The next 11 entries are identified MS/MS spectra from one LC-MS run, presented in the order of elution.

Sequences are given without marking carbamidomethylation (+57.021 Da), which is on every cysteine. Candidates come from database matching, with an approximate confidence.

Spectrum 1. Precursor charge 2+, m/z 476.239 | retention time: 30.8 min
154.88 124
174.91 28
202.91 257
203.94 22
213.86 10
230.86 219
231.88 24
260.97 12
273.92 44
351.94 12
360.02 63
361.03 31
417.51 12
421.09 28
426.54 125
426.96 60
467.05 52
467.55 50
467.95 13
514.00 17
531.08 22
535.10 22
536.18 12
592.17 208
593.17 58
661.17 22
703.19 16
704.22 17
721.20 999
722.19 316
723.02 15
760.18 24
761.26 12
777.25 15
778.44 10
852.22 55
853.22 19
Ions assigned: {"174.91": "y1 +R", "273.92": "y2 +V", "421.09": "y3 +F", "535.10": "y4 +N", "592.17": "y5 +G", "721.20": "y6 +E", "852.22": "y7 +M", "426.54": "y7(2+)", "230.86": "b2 +VM", "360.02": "b3 +E", "531.08": "b5 +GN", "777.25": "b7 +FV", "661.17": "b6-NH3", "760.18": "b7-NH3", "202.91": "a2", "467.05": "p-H2O(2+)", "593.17": "y5 iso1", "722.19": "y6 iso1", "761.26": "b7-NH3 iso1", "853.22": "y7 iso1"}
Peptide: VMEGNFVR
Confidence: secure, 99%
Alternative assignments: none
Chemical formula: C41H66N12O12S | Observed mass: 950.463 Da

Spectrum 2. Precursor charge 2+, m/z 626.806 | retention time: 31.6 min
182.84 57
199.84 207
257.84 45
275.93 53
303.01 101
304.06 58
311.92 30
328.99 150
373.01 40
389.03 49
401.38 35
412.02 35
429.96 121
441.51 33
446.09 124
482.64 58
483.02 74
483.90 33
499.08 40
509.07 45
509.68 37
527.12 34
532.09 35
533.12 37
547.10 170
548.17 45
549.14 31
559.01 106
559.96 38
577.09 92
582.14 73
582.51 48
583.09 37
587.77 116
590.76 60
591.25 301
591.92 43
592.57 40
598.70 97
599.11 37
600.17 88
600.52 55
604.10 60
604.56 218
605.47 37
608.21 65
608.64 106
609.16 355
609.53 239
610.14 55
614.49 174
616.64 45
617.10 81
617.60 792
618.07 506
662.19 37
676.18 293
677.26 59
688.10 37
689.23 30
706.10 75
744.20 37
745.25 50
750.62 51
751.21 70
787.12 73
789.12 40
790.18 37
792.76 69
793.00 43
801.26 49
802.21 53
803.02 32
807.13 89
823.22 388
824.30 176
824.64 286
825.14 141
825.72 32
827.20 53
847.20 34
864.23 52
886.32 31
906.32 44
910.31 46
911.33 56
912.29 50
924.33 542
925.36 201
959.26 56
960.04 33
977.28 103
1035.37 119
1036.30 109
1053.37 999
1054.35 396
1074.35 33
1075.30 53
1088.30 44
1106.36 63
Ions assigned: {"275.93": "y2 +EK", "389.03": "y3 +I", "446.09": "y4 +G", "547.10": "y5 +T", "676.18": "y6 +E", "823.22": "y7 +F", "924.33": "y8 +T", "1053.37": "y9 +E", "591.25": "y10(2+) +Q", "199.84": "b2 +AQ", "328.99": "b3 +E", "429.96": "b4 +T", "577.09": "b5 +F", "706.10": "b6 +E", "807.13": "b7 +T", "864.23": "b8 +G", "977.28": "b9 +I", "1106.36": "b10 +E", "906.32": "y8-H2O", "1035.37": "y9-H2O", "182.84": "b2-NH3", "311.92": "b3-NH3", "559.01": "b5-H2O", "688.10": "b6-H2O", "789.12": "b7-H2O", "847.20": "b8-NH3", "959.26": "b9-H2O", "1088.30": "b10-H2O", "617.60": "p-H2O(2+)", "548.17": "y5 iso1", "559.96": "b5-H2O iso1", "677.26": "y6 iso1", "824.30": "y7 iso1", "925.36": "y8 iso1", "1054.35": "y9 iso1"}
Peptide: AQETFETGIEK
Confidence: secure, 99%
Alternative assignments: none
Chemical formula: C54H85N13O21 | Observed mass: 1251.597 Da

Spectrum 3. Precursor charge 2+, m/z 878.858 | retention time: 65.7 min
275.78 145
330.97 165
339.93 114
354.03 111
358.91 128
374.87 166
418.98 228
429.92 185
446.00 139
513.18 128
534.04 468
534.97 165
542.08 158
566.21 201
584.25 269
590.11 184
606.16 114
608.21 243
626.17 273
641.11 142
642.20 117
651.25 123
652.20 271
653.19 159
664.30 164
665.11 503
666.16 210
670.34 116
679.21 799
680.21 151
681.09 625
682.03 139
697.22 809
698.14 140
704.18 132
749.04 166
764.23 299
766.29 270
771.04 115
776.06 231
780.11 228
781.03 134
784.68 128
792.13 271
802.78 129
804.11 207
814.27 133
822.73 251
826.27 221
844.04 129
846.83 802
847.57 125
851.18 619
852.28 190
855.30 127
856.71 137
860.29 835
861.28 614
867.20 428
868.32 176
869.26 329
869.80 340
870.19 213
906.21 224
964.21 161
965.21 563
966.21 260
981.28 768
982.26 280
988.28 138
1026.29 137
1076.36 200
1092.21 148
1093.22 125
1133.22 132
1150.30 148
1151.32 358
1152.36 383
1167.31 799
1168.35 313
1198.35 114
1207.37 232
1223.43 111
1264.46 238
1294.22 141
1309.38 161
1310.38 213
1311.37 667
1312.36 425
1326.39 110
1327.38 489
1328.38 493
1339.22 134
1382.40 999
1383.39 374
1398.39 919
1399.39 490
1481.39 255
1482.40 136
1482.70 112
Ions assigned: {"418.98": "y3 +EDR", "534.04": "y4 +D", "681.09": "y5 +M[+15.9949]", "780.11": "y6 +V", "867.20": "y7 +S", "981.28": "y8 +N", "1167.31": "y9 +W", "584.25": "y9(2+)", "1327.38": "y10 +C", "664.30": "y10(2+)", "1398.39": "y11 +A", "784.68": "y13(2+) +AV", "358.91": "b4", "590.11": "b6 +AC", "1076.36": "b10", "1223.43": "b11 +M[+15.9949]", "964.21": "y8-NH3", "1150.30": "y9-NH3", "1309.38": "y10-H2O", "330.97": "a4", "1310.38": "y10-NH3 or a12", "869.80": "p-H2O(2+)", "534.97": "y4 iso1", "682.03": "y5 iso1", "781.03": "y6 iso1", "868.32": "y7 iso1", "982.26": "y8 iso1", "1168.35": "y9 iso1", "1328.38": "y10 iso1", "1399.39": "y11 iso1"}
Peptide: MGAVACWNSVM[+15.9949]DEDR
Confidence: probable, 85%
Alternative assignments: M[+15.9949]GAVACWNSVMDEDR (outside chance, 15%)
The site of the modification is ambiguous.
Chemical formula: C70H109N21O26S3 | Observed mass: 1755.701 Da

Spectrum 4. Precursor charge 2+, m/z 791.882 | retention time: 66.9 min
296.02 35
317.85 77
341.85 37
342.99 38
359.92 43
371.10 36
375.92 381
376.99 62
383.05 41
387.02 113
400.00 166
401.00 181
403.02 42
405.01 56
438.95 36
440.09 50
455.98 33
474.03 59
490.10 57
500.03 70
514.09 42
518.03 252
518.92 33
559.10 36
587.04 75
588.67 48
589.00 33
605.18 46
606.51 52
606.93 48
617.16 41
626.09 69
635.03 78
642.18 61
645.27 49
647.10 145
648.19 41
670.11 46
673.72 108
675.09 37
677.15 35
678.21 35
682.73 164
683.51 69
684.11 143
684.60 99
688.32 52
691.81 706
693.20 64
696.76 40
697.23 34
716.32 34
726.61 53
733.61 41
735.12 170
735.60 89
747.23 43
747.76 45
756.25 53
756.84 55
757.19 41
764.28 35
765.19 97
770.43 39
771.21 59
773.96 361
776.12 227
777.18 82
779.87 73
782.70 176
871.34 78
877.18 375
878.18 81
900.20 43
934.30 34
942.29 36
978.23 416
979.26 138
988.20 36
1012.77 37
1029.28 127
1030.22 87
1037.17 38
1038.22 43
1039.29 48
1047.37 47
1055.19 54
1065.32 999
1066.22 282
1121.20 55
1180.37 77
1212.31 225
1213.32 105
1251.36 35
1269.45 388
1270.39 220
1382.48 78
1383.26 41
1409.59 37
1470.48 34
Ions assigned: {"403.02": "y3 +IDR", "647.10": "y5 +ED", "776.12": "y6 +E", "877.18": "y7 +T", "978.23": "y8 +T", "1065.32": "y9 +S", "1212.31": "y10 +F", "1269.45": "y11 +G", "1382.48": "y12 +L", "691.81": "y12(2+)", "735.12": "y13(2+) +S", "371.10": "b4", "605.18": "b6 +FS", "1180.37": "b11", "1251.36": "y11-H2O", "682.73": "y12-H2O(2+)", "296.02": "b3-H2O", "587.04": "b6-H2O", "342.99": "a4", "490.10": "a5", "518.03": "y4 or b5", "782.70": "p-H2O(2+)", "648.19": "y5 iso1", "777.18": "y6 iso1", "878.18": "y7 iso1", "979.26": "y8 iso1", "1066.22": "y9 iso1", "1213.32": "y10 iso1", "1270.39": "y11 iso1"}
Peptide: ISLGFSTTEEDIDR
Confidence: secure, 99%
Alternative assignments: none
Chemical formula: C67H107N17O27 | Observed mass: 1581.749 Da

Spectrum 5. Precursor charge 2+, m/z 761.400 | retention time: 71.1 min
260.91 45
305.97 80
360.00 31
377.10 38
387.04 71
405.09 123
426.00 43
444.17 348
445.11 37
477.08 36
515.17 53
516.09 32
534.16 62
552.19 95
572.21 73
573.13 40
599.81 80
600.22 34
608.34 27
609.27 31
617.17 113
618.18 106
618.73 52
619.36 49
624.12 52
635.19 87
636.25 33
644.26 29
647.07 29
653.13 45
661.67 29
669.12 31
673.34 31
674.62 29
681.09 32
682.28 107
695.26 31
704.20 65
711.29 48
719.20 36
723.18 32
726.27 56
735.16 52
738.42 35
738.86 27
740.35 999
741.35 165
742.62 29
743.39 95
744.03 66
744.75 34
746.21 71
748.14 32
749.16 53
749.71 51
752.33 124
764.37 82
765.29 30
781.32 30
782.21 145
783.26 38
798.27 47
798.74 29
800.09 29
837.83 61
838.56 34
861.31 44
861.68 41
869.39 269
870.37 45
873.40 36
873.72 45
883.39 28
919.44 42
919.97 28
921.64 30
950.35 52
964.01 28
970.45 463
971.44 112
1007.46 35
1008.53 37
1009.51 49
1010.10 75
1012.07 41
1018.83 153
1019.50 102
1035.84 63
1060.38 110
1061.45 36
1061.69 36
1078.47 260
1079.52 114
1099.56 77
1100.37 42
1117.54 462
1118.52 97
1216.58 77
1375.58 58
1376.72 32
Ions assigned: {"444.17": "y4", "515.17": "y5 +A", "572.21": "y6 +G", "740.35": "y8 +PA", "869.39": "y9 +E", "970.45": "y10 +T", "1117.54": "y11 +F", "1216.58": "y12 +V", "682.28": "y13(2+) +F", "405.09": "b4", "552.19": "b5 +F", "782.21": "b7 +TE", "950.35": "b9 +PA", "1007.46": "b10 +G", "1078.47": "b11 +A", "1375.58": "b14 +PSL", "1099.56": "y11-H2O", "599.81": "y12-H2O(2+)", "387.04": "b4-H2O", "534.16": "b5-H2O", "635.19": "b6-H2O", "764.37": "b7-H2O", "861.31": "b8-H2O", "1060.38": "b11-H2O", "377.10": "a4", "752.33": "p-H2O(2+)", "445.11": "y4 iso1", "741.35": "y8 iso1", "765.29": "b7-H2O iso1", "783.26": "b7 iso1", "870.37": "y9 iso1", "971.44": "y10 iso1", "1061.45": "b11-H2O iso1", "1079.52": "b11 iso1", "1100.37": "y11-H2O iso1", "1118.52": "y11 iso1", "1376.72": "b14 iso1"}
Peptide: SAFVFTEPAGAPSLK
Confidence: secure, 99%
Alternative assignments: none
Chemical formula: C71H108N16O21 | Observed mass: 1520.785 Da

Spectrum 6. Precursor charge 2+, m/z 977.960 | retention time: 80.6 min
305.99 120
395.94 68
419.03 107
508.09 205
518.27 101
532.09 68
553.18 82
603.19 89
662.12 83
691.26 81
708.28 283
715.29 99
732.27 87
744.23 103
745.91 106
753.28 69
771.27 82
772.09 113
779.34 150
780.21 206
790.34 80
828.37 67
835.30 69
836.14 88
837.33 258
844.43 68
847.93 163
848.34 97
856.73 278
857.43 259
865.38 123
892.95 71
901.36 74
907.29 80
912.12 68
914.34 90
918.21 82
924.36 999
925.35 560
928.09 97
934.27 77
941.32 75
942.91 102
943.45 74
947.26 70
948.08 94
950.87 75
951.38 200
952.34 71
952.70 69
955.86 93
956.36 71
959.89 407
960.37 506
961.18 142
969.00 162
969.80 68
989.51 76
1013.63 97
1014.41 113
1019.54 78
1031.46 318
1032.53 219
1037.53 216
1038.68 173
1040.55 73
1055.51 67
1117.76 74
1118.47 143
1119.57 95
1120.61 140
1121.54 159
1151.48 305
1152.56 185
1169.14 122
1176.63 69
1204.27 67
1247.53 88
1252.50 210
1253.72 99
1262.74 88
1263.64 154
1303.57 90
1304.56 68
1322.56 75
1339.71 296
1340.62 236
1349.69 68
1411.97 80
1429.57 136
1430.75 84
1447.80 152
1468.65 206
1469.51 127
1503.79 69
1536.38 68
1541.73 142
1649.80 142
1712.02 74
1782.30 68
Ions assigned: {"305.99": "y2 +MR", "508.09": "y4 +SD", "708.28": "y6 +TV", "837.33": "y7 +E", "924.36": "y8 +S", "1037.53": "y9 +I", "1151.48": "y10 +N", "1252.50": "y11 +T", "1339.71": "y12 +S", "1468.65": "y13 +E", "1031.46": "b9", "1118.47": "b10 +S", "1247.53": "b11 +E", "1649.80": "b15", "691.26": "y6-NH3", "907.29": "y8-NH3", "1019.54": "y9-H2O", "1322.56": "y12-NH3", "901.36": "b8-NH3", "1014.41": "b9-NH3", "1429.57": "b13-H2O", "969.00": "p-H2O(2+)", "925.35": "y8 iso1", "1032.53": "b9 iso1", "1038.68": "y9 iso1", "1119.57": "b10 iso1", "1152.56": "y10 iso1", "1340.62": "y12 iso1", "1430.75": "b13-H2O iso1", "1469.51": "y13 iso1"}
Peptide: LELMESTNISETVSDMR
Confidence: secure, 99%
Alternative assignments: none
Chemical formula: C79H135N21O32S2 | Observed mass: 1953.905 Da

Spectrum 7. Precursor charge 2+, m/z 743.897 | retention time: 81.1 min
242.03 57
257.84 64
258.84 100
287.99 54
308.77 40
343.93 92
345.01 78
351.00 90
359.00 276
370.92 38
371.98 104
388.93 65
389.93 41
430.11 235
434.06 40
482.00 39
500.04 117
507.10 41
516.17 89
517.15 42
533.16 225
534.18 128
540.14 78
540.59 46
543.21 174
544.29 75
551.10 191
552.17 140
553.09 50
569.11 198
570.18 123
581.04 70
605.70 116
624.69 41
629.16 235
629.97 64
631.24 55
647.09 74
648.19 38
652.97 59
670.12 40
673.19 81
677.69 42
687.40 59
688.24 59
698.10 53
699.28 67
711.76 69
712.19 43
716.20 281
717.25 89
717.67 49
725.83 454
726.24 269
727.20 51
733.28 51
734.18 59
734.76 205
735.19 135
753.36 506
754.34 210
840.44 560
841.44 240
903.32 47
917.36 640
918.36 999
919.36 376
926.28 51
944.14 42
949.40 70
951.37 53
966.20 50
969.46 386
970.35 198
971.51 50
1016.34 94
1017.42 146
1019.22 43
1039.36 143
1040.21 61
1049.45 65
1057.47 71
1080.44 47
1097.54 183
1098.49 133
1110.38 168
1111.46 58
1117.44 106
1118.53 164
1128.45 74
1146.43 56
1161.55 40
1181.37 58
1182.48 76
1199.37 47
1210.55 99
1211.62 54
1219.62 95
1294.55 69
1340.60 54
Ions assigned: {"287.99": "y2 +IR", "359.00": "y3 +A", "430.11": "y4 +A", "543.21": "y5 +L", "753.36": "y7 +PI", "840.44": "y8 +S", "969.46": "y9 +E", "1097.54": "y10 +Q", "1210.55": "y11 +I", "605.70": "y11(2+)", "647.09": "b5", "734.18": "b6 +S", "1057.47": "b9 +PIL", "1128.45": "b10 +A", "951.37": "y9-H2O", "1080.44": "y10-NH3", "1340.60": "y12-NH3", "371.98": "b3-H2O", "500.04": "b4-H2O", "629.16": "b5-H2O", "716.20": "b6-H2O", "926.28": "b8-H2O", "1039.36": "b9-H2O", "1110.38": "b10-H2O", "1182.48": "b11-NH3", "1294.55": "b12-H2O", "734.76": "p-H2O(2+)", "544.29": "y5 iso1", "629.97": "b5-H2O iso1", "648.19": "b5 iso1", "717.25": "b6-H2O iso1", "754.34": "y7 iso1", "841.44": "y8 iso1", "970.35": "y9 iso1", "1040.21": "b9-H2O iso1", "1098.49": "y10 iso1", "1211.62": "y11 iso1"}
Peptide: EM[+15.9949]IQESPILAAIR
Confidence: secure, 99%
Alternative assignments: none
Chemical formula: C64H111N17O21S | Observed mass: 1485.779 Da

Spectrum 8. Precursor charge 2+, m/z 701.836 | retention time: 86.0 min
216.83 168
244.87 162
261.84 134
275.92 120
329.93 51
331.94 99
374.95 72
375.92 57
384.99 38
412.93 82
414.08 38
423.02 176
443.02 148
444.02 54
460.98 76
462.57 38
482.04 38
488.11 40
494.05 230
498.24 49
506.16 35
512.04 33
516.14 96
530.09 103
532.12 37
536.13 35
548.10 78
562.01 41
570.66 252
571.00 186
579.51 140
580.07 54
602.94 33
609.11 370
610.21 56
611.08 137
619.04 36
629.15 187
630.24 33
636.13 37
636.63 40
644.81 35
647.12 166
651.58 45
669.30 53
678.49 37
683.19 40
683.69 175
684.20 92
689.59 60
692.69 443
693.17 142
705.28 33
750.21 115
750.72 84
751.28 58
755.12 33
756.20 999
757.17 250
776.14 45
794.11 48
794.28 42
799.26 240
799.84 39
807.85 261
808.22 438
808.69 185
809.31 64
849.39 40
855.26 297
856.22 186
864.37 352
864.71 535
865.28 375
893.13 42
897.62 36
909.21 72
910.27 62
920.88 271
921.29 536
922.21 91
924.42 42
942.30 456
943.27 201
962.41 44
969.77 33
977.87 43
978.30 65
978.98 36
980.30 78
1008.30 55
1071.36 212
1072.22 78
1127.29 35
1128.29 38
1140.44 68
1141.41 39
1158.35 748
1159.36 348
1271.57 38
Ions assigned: {"275.92": "y2 +TR", "423.02": "y3 +F", "494.05": "y4 +A", "609.11": "y5 +D", "756.20": "y6 +F", "855.26": "y7 +V", "942.30": "y8 +S", "1071.36": "y9 +E", "536.13": "y9(2+)", "1158.35": "y10 +S", "1271.57": "y11 +L", "636.13": "y11(2+)", "244.87": "b2 +ML", "331.94": "b3 +S", "460.98": "b4 +E", "548.10": "b5 +S", "647.12": "b6 +V", "794.28": "b7 +F", "909.21": "b8 +D", "980.30": "b9 +A", "1127.29": "b10 +F", "1140.44": "y10-H2O", "570.66": "y10-H2O(2+)", "443.02": "b4-H2O", "530.09": "b5-H2O", "629.15": "b6-H2O", "776.14": "b7-H2O", "216.83": "a2", "692.69": "p-H2O(2+)", "610.21": "y5 iso1", "630.24": "b6-H2O iso1", "757.17": "y6 iso1", "856.22": "y7 iso1", "943.27": "y8 iso1", "1072.22": "y9 iso1", "1159.36": "y10 iso1"}
Peptide: MLSESVFDAFTR
Confidence: secure, 99%
Alternative assignments: none
Chemical formula: C62H95N15O20S | Observed mass: 1401.657 Da

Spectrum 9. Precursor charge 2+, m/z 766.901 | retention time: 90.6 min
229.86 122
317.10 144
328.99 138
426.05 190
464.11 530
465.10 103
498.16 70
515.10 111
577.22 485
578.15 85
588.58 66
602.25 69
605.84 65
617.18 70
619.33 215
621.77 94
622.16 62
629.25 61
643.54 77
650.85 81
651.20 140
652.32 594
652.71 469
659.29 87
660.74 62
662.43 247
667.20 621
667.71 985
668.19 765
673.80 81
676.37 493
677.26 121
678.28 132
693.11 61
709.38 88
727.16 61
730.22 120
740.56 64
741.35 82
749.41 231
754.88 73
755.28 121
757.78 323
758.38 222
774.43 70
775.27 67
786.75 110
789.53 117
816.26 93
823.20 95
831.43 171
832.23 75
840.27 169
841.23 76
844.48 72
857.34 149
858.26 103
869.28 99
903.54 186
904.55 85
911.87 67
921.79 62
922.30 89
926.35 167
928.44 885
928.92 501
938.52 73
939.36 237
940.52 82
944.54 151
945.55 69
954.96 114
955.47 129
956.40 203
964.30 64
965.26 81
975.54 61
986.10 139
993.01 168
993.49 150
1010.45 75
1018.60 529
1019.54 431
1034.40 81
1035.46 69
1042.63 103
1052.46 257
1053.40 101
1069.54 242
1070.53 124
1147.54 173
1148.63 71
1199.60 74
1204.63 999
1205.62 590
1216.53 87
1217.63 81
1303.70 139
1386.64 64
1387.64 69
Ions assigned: {"317.10": "y3 +GLK", "464.11": "y4 +F", "577.22": "y5 +I", "676.37": "y6 +V", "789.53": "y7 +I", "903.54": "y8 +N", "1018.60": "y9 +D", "1147.54": "y10 +E", "1204.63": "y11 +G", "1303.70": "y12 +V", "652.32": "y12(2+)", "709.38": "y13(2+) +N", "328.99": "b3 +DNV", "515.10": "b5 +GE", "857.34": "b8 +DNI", "956.40": "b9 +V", "1069.54": "b10 +I", "1216.53": "b11 +F", "1386.64": "b13 +GL", "498.16": "b5-NH3", "727.16": "b7-NH3", "840.27": "b8-NH3", "938.52": "b9-H2O", "939.36": "b9-NH3", "1052.46": "b10-NH3", "1199.60": "b11-NH3", "602.25": "a6", "757.78": "p-H2O(2+)", "465.10": "y4 iso1", "578.15": "y5 iso1", "677.26": "y6 iso1", "841.23": "b8-NH3 iso1", "858.26": "b8 iso1", "904.55": "y8 iso1", "940.52": "b9-NH3 iso1", "1019.54": "y9 iso1", "1053.40": "b10-NH3 iso1", "1070.53": "b10 iso1", "1148.63": "y10 iso1", "1205.62": "y11 iso1", "1217.63": "b11 iso1", "1387.64": "b13 iso1"}
Peptide: DNVGEDNIVIFGLK
Confidence: secure, 99%
Alternative assignments: none
Chemical formula: C68H109N17O23 | Observed mass: 1531.787 Da

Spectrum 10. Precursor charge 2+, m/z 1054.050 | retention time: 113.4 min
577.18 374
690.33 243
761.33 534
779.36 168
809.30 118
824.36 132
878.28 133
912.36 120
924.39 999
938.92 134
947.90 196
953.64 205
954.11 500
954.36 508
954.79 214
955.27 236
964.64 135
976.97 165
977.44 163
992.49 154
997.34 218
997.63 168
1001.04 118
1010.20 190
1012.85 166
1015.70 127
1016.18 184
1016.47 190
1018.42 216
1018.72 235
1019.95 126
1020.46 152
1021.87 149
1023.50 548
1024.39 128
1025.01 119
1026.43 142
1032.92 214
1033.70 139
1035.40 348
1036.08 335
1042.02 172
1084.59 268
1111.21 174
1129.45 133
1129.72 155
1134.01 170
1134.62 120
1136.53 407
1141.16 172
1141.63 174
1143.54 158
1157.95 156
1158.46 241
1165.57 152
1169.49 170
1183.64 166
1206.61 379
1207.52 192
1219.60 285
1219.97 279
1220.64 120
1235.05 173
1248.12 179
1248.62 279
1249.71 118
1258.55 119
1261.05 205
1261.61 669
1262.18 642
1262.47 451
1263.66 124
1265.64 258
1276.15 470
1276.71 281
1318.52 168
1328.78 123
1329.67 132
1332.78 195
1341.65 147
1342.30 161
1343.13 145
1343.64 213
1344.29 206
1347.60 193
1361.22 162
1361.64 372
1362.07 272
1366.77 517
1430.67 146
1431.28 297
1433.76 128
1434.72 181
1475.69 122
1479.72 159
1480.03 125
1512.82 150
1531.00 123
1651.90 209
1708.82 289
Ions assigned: {"577.18": "y5", "690.33": "y6 +L", "761.33": "y7 +A", "924.39": "y8 +Y", "1023.50": "y9 +V", "1136.53": "y10 +I", "1265.64": "y11 +E", "1366.77": "y12 +T", "1479.72": "y13 +I", "1651.90": "y15 +GD", "1708.82": "y16 +G", "997.63": "y19(2+) +VSV", "1084.59": "b11", "1183.64": "b12 +V", "1248.62": "y11-NH3", "824.36": "b9-H2O", "1328.78": "b13-H2O", "1512.82": "b15-H2O", "1024.39": "y9 iso1", "1249.71": "y11-NH3 iso1"}
Peptide: LVSVGGDITEIVYALGEESR
Confidence: secure, 99%
Alternative assignments: none
Chemical formula: C92H151N23O33 | Observed mass: 2106.085 Da

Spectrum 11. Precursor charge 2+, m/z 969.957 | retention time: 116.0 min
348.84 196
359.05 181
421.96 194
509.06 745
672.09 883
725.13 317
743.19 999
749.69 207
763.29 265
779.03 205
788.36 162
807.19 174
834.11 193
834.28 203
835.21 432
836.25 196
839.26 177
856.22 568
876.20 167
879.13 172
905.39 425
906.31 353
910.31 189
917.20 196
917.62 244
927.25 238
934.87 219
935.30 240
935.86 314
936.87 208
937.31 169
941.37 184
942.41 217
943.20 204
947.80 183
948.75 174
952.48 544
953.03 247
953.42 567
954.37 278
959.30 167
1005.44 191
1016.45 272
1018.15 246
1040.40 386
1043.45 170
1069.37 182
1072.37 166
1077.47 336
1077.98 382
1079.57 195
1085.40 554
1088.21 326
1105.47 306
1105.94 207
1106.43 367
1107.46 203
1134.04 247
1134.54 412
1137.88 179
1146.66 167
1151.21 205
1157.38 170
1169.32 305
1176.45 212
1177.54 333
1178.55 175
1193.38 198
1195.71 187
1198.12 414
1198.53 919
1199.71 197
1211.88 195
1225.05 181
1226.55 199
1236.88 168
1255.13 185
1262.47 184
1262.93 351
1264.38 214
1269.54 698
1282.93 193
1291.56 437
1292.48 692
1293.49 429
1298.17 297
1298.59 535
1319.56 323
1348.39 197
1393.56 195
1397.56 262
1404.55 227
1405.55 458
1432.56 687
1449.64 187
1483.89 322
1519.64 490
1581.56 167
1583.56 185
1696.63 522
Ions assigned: {"359.05": "y3 +DPK", "905.39": "y9", "1291.56": "y13", "1404.55": "y14 +I", "834.28": "b7", "935.30": "b8 +T", "1016.45": "b9-H2O", "763.29": "b6 or y7", "1105.47": "y11 or b10", "1176.45": "b11 or y12"}
Peptide: CGMWIDATVAASFVADPK
Confidence: probable, 90%
Alternative assignments: none
Chemical formula: C86H131N21O26S2 | Observed mass: 1937.899 Da

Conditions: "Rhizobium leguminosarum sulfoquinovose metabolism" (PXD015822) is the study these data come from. Sample: Rhizobium cf. leguminosarum. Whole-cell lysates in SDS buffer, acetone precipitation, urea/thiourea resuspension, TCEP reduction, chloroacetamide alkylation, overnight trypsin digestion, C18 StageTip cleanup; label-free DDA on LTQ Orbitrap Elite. The sample: material: whole cell lysate; treatment: sulfoquinovose. Proteins were cut into peptides with trypsin. The instrument was LTQ Orbitrap Elite, and the fragmentation method was CID. Fragment m/z values are accurate only to about 0.5.